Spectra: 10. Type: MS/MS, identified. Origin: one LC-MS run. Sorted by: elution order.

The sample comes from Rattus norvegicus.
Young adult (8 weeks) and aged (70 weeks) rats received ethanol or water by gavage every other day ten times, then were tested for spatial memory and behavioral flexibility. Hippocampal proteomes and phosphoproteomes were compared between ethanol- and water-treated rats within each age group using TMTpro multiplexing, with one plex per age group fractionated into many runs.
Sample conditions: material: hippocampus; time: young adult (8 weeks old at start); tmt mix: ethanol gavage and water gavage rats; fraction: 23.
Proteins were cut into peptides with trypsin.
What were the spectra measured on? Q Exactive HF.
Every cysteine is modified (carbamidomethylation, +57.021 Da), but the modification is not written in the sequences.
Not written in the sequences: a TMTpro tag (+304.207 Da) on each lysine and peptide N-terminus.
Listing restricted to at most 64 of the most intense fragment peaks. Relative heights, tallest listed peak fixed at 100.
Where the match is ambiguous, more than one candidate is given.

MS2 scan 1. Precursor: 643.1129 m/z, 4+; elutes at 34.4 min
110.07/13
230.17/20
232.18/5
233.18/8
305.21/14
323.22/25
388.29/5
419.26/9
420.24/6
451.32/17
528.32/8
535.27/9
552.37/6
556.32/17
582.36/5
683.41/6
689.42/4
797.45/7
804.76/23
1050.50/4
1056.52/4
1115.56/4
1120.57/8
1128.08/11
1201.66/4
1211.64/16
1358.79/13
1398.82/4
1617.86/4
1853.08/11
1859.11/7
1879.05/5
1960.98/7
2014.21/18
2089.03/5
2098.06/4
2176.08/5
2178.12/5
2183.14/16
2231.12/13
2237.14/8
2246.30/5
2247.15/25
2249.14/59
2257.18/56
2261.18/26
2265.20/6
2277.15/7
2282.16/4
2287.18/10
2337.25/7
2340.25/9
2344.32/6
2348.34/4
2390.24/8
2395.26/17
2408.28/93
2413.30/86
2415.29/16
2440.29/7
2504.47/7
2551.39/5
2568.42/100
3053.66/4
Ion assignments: 451.32 -> y1; 582.36 -> y2; 683.41 -> y3; 797.45 -> y4; 1358.79 -> y6; 420.24 -> b1; 535.27 -> b2; 1211.64 -> b5; 305.21 -> intact tag
What it could be: {"DDKEDKENTMK": 0.90}
Modified residues: only the fixed ones
Monoisotopic mass: 2568.4211 Da
Mass error: +0.5 ppm
Share of listed intensity explained: 10%
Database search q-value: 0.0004
Measured neutral mass: 2568.422 Da
Order taken from the database: K3-D5, K6-E7

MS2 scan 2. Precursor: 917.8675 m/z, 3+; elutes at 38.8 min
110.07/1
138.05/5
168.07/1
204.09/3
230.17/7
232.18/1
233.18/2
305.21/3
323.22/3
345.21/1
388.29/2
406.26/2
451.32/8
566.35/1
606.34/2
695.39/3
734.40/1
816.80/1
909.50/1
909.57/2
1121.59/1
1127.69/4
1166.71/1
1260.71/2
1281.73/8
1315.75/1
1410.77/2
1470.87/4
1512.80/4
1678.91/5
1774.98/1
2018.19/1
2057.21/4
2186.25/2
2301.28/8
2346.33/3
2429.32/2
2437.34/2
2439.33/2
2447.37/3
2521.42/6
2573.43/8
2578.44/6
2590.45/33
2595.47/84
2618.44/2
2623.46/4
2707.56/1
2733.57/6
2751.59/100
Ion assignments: 451.32 -> y1; 566.35 -> y2; 695.39 -> y3; 1127.69 -> y4; 1470.87 -> y7; 2018.19 -> y9; 2346.33 -> y12; 406.26 -> b1; 606.34 -> b3; 734.40 -> b4; 1166.71 -> b5; 1281.73 -> b6; 1410.77 -> b7; 2057.21 -> b10; 2186.25 -> b11; 2301.28 -> b12; 2751.59 -> parent; 305.21 -> intact tag
What it could be: {"TAEQKDETLKEDK": 0.99}
Modified residues: only the fixed ones
Monoisotopic mass: 2750.5808 Da
Mass error: -0.1 ppm
Share of listed intensity explained: 44%
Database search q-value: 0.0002
Measured neutral mass: 2750.581 Da
Order taken from the database: A2-E3, T8-L9

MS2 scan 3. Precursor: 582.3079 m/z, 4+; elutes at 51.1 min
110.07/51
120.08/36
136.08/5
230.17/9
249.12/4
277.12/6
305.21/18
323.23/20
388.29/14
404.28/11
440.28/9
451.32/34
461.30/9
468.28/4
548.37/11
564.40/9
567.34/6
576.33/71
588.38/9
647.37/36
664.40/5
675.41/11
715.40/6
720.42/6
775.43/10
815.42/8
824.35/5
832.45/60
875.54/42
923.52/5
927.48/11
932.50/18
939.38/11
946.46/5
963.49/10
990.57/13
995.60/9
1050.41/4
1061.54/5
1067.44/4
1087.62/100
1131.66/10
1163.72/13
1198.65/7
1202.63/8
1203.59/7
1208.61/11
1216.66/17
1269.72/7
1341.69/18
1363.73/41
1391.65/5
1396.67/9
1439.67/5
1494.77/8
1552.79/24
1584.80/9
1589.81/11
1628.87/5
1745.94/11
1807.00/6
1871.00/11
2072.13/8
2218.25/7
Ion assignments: 451.32 -> y1; 548.37 -> y2; 875.54 -> y6; 990.57 -> y7; 1087.62 -> y8; 1216.66 -> y9; 1363.73 -> y10; 1494.77 -> y11; 404.28 -> b1; 461.30 -> b2; 576.33 -> b3; 647.37 -> b4; 775.43 -> b5; 832.45 -> b6; 963.49 -> b7; 1198.65 -> y9-H2O; 815.42 -> b6-NH3; 946.46 -> b7-NH3; 249.12 -> int. FE-CO; 277.12 -> int. FE; 120.08 -> F immonium; 305.21 -> intact tag
What it could be: {"VGDAQGMFEPDGGGRPK": 0.99}
Modified residues: only the fixed ones
Monoisotopic mass: 2325.2033 Da
Mass error: -0.3 ppm
Share of listed intensity explained: 57%
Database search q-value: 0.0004
Measured neutral mass: 2325.202 Da
Order taken from the database: G12-R15

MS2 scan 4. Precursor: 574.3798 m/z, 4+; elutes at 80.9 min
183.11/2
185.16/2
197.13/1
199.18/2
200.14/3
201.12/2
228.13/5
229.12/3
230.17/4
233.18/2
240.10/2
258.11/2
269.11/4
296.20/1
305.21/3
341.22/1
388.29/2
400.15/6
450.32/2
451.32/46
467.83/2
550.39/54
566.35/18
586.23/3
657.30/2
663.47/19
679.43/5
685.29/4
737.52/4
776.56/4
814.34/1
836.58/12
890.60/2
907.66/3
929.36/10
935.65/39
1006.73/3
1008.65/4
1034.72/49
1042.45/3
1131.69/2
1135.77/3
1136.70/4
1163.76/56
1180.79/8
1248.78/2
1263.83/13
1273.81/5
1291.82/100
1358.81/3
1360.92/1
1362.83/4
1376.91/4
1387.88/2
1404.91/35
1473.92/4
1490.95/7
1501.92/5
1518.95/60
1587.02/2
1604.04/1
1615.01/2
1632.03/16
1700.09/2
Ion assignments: 451.32 -> y1; 550.39 -> y2; 663.47 -> y3; 776.56 -> y4; 890.60 -> y5; 737.52 -> b1; 836.58 -> b2; 935.65 -> b3; 1034.72 -> b4; 1163.76 -> b5; 1291.82 -> b6; 1404.91 -> b7; 1518.95 -> b8; 1632.03 -> b9; 1273.81 -> b6-H2O; 1387.88 -> b7-NH3; 1501.92 -> b8-NH3; 1615.01 -> b9-NH3; 907.66 -> a3; 1006.73 -> a4; 1135.77 -> a5; 1263.83 -> a6; 1376.91 -> a7; 1490.95 -> a8; 1604.04 -> a9; 200.14 -> int. LN-CO; 201.12 -> int. VE-CO; 228.13 -> int. LN; 229.12 -> int. VE; 240.10 -> int. EQ-H2O; 258.11 -> int. EQ; 341.22 -> int. LNL; 305.21 -> intact tag
What it could be: {"KVVVEQLNLLVK": 0.99}
Modified residues: only the fixed ones
Monoisotopic mass: 2293.4919 Da
Mass error: -0.8 ppm
Share of listed intensity explained: 83%
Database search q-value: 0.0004
Measured neutral mass: 2293.490 Da
Order taken from the database: none

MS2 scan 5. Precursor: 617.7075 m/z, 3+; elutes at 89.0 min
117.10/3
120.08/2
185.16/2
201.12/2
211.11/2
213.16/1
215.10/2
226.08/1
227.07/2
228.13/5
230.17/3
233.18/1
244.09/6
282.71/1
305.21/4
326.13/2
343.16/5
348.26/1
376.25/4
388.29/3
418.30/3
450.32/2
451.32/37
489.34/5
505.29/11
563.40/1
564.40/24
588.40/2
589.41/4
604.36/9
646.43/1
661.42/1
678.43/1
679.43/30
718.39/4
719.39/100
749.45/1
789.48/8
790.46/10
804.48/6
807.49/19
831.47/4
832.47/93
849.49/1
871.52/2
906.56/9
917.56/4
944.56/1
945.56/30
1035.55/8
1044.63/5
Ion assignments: 451.32 -> y1; 564.40 -> y2; 282.71 -> y2^2; 679.43 -> y3; 807.49 -> y4; 906.56 -> y5; 376.25 -> b1; 505.29 -> b2; 604.36 -> b3; 719.39 -> b4; 832.47 -> b5; 945.56 -> b6; 1044.63 -> b7; 661.42 -> y3-H2O; 789.48 -> y4-H2O; 790.46 -> y4-NH3; 348.26 -> a1; 804.48 -> a5; 917.56 -> a6; 185.16 -> int. IV-CO; 213.16 -> int. IV; 215.10 -> int. VD; 228.13 -> int. VQ; 244.09 -> int. QD; 343.16 -> int. VQD; 305.21 -> intact tag
What it could be: {"AEVDLIVQDLK": 0.99}
Modified residues: only the fixed ones
Monoisotopic mass: 1850.1010 Da
Mass error: -0.2 ppm
Share of listed intensity explained: 88%
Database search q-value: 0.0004
Measured neutral mass: 1850.101 Da
Order taken from the database: none

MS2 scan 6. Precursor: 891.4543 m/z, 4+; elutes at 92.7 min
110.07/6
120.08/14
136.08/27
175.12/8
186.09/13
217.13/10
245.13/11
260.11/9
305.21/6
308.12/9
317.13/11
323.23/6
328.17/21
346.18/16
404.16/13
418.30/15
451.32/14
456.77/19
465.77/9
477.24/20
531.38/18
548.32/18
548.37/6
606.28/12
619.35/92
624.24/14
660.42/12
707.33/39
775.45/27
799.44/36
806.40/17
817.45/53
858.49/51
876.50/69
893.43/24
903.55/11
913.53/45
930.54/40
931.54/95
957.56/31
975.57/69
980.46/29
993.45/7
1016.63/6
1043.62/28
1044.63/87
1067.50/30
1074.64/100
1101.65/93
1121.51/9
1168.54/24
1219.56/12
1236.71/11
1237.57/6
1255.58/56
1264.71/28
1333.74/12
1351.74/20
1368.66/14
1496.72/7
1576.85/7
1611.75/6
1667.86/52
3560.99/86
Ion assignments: 175.12 -> y1; 477.24 -> y5; 606.28 -> y6; 707.33 -> y7; 806.40 -> y8; 893.43 -> y9; 980.46 -> y10; 1067.50 -> y11; 1168.54 -> y12; 1255.58 -> y13; 1368.66 -> y14; 1496.72 -> y15; 1611.75 -> y16; 418.30 -> b1; 531.38 -> b2; 660.42 -> b3; 775.45 -> b4; 876.50 -> b5; 975.57 -> b6; 1074.64 -> b7; 1237.57 -> y13-H2O; 858.49 -> b5-H2O; 957.56 -> b6-H2O; 328.17 -> int. PFT-H2O; 346.18 -> int. PFT; 120.08 -> F immonium; 305.21 -> intact tag
What it could be: {"IIEDTVVPFTISSSSADQLSTSSSVTEGSGTR": 0.99}
Modified residues: only the fixed ones
Monoisotopic mass: 3561.7858 Da
Mass error: +0.6 ppm
Share of listed intensity explained: 42%
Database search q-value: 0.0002
Measured neutral mass: 3561.788 Da
Order taken from the database: P8-A16, G28-T31

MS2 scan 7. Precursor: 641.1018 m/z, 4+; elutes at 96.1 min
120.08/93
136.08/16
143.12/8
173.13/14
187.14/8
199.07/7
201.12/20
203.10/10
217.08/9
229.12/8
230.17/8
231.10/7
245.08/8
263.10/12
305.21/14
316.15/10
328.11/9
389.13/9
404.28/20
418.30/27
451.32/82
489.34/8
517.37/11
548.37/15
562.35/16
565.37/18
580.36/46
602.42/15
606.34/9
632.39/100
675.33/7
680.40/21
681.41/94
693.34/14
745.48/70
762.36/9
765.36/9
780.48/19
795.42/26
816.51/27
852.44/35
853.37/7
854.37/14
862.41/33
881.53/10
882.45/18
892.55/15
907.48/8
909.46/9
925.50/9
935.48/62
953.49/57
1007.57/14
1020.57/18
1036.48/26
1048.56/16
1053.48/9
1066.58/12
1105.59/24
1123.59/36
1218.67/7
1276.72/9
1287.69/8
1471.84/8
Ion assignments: 451.32 -> y1; 580.36 -> y2; 681.41 -> y3; 780.48 -> y4; 881.53 -> y5; 418.30 -> b1; 565.37 -> b2; 680.40 -> b3; 795.42 -> b4; 852.44 -> b5; 953.49 -> b6; 1066.58 -> b7; 1123.59 -> b8; 562.35 -> y2-H2O; 935.48 -> b6-H2O; 1048.56 -> b7-H2O; 1105.59 -> b8-H2O; 1218.67 -> b9-H2O; 925.50 -> a6; 173.13 -> int. IS-CO; 201.12 -> int. IS; 203.10 -> int. ET-CO; 217.08 -> int. DE-CO; 229.12 -> int. LD; 231.10 -> int. ET; 245.08 -> int. DE; 263.10 -> int. FD; 316.15 -> int. SLD; 389.13 -> int. DDGT; 120.08 -> F immonium; 305.21 -> intact tag
What it could be: {"LFDDGTLGISLDETVTEK": 0.99}
Modified residues: only the fixed ones
Monoisotopic mass: 2560.3769 Da
Mass error: +0.5 ppm
Share of listed intensity explained: 59%
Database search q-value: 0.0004
Measured neutral mass: 2560.378 Da
Order taken from the database: I9-E13

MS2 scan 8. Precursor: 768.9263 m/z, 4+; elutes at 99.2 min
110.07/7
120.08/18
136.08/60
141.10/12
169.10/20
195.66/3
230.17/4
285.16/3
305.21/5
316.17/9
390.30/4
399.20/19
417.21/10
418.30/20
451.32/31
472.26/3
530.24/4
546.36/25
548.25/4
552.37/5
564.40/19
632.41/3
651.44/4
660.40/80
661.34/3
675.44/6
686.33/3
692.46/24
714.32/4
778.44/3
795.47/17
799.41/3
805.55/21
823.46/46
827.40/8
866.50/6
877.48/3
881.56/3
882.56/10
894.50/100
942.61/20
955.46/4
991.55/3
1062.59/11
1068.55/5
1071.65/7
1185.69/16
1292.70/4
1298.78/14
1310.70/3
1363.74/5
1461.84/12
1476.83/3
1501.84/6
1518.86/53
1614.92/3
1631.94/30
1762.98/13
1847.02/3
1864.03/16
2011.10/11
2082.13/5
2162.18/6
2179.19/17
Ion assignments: 451.32 -> y1; 564.40 -> y2; 692.46 -> y3; 805.55 -> y4; 942.61 -> y5; 1071.65 -> y6; 1185.69 -> y7; 1298.78 -> y8; 1461.84 -> y9; 1518.86 -> y10; 1631.94 -> y11; 1762.98 -> y12; 1864.03 -> y13; 2011.10 -> y14; 2082.13 -> y15; 2179.19 -> y16; 418.30 -> b1; 546.36 -> b2; 660.40 -> b3; 823.46 -> b4; 894.50 -> b5; 991.55 -> b6; 1062.59 -> b7; 1310.70 -> b9; 675.44 -> y3-NH3; 1501.84 -> y10-NH3; 1614.92 -> y11-NH3; 1847.02 -> y13-NH3; 2162.18 -> y16-NH3; 877.48 -> b5-NH3; 1292.70 -> b9-H2O; 390.30 -> a1; 632.41 -> a3; 795.47 -> a4; 866.50 -> a5; 141.10 -> int. AP-CO; 169.10 -> int. AP; 316.17 -> int. PAF; 417.21 -> int. PAFT; 548.25 -> int. PAFTM; 661.34 -> int. PAFTML; 110.07 -> H immonium; 120.08 -> F immonium; 136.08 -> Y immonium; 305.21 -> intact tag
What it could be: {"IQNYAPAFTMLGYLNEHLQLK": 0.99}
Modified residues: only the fixed ones
Monoisotopic mass: 3071.6763 Da
Mass error: -0.1 ppm
Share of listed intensity explained: 89%
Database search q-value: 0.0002
Measured neutral mass: 3071.676 Da
Order taken from the database: none

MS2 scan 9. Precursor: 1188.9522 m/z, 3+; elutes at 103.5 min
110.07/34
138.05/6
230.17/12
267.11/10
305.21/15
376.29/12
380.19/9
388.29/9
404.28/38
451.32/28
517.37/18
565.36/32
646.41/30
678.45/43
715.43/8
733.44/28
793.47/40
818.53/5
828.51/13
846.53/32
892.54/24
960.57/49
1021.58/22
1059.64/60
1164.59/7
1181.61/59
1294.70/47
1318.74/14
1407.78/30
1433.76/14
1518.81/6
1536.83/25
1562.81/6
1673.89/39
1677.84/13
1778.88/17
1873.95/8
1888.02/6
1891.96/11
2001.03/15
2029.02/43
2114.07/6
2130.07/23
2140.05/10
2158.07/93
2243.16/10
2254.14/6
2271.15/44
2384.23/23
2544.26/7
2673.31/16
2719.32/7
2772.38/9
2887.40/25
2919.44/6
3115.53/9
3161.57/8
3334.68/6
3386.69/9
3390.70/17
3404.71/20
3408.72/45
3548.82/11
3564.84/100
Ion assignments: 451.32 -> y1; 565.36 -> y2; 678.45 -> y3; 793.47 -> y4; 892.54 -> y5; 1021.58 -> y6; 1181.61 -> y7; 1294.70 -> y8; 1407.78 -> y9; 1536.83 -> y10; 1673.89 -> y11; 1888.02 -> y13; 2719.32 -> y20; 2919.44 -> y22; 3161.57 -> y24; 404.28 -> b1; 517.37 -> b2; 646.41 -> b3; 733.44 -> b4; 846.53 -> b5; 960.57 -> b6; 1059.64 -> b7; 1318.74 -> b9; 1433.76 -> b10; 1562.81 -> b11; 1677.84 -> b12; 1778.88 -> b13; 1891.96 -> b14; 2029.02 -> b15; 2158.07 -> b16; 2271.15 -> b17; 2384.23 -> b18; 2544.26 -> b19; 2673.31 -> b20; 2772.38 -> b21; 2887.40 -> b22; 1164.59 -> y7-NH3; 1518.81 -> y10-H2O; 2114.07 -> y15-H2O; 715.43 -> b4-H2O; 828.51 -> b5-H2O; 1873.95 -> b14-H2O; 2140.05 -> b16-H2O; 2254.14 -> b17-NH3; 376.29 -> a1; 818.53 -> a5; 2001.03 -> a15; 2130.07 -> a16; 2243.16 -> a17; 3564.84 -> parent; 267.11 -> int. HE; 380.19 -> int. LHE; 110.07 -> H immonium; 305.21 -> intact tag
What it could be: {"VLESINVQMDEDTLHEILCEVDLNK": 0.99}
Modified residues: only the fixed ones
Monoisotopic mass: 3563.8348 Da
Mass error: -0.0 ppm
Share of listed intensity explained: 90%
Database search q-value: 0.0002
Measured neutral mass: 3563.835 Da
Order taken from the database: Q8-M9

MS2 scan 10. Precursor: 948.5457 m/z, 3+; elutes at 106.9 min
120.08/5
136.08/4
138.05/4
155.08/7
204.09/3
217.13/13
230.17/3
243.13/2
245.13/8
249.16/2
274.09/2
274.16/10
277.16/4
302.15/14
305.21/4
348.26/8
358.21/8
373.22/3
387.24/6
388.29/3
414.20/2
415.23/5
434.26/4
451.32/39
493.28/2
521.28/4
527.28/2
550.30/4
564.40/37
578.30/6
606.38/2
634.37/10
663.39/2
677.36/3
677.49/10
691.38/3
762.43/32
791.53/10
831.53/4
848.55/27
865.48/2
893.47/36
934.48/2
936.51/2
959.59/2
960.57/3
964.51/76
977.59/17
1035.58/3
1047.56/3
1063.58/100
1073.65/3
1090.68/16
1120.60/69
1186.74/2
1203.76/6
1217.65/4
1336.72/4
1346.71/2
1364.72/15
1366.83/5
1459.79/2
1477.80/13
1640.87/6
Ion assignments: 451.32 -> y1; 564.40 -> y2; 677.49 -> y3; 791.53 -> y4; 848.55 -> y5; 977.59 -> y6; 1090.68 -> y7; 1203.76 -> y8; 1366.83 -> y9; 434.26 -> b1; 634.37 -> b3; 762.43 -> b4; 893.47 -> b5; 964.51 -> b6; 1063.58 -> b7; 1120.60 -> b8; 1217.65 -> b9; 1364.72 -> b10; 1477.80 -> b11; 1640.87 -> b12; 831.53 -> y5-NH3; 959.59 -> y6-H2O; 960.57 -> y6-NH3; 1073.65 -> y7-NH3; 1186.74 -> y8-NH3; 1346.71 -> b10-H2O; 1459.79 -> b11-H2O; 606.38 -> a3; 865.48 -> a5; 936.51 -> a6; 1035.58 -> a7; 1336.72 -> a10; 155.08 -> int. GP; 217.13 -> int. PF-CO; 243.13 -> int. LE; 245.13 -> int. PF; 249.16 -> int. LY-CO; 277.16 -> int. LY; 302.15 -> int. GPF; 358.21 -> int. PFL; 414.20 -> int. LEGN; 415.23 -> int. GPFL; 120.08 -> F immonium; 136.08 -> Y immonium; 305.21 -> intact tag
What it could be: {"ESIQMAVGPFLYILEGNLLK": 0.99}
Modified residues: only the fixed ones
Monoisotopic mass: 2842.6164 Da
Mass error: -0.4 ppm
Share of listed intensity explained: 90%
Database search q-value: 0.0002
Measured neutral mass: 2842.615 Da
Order taken from the database: S2-I3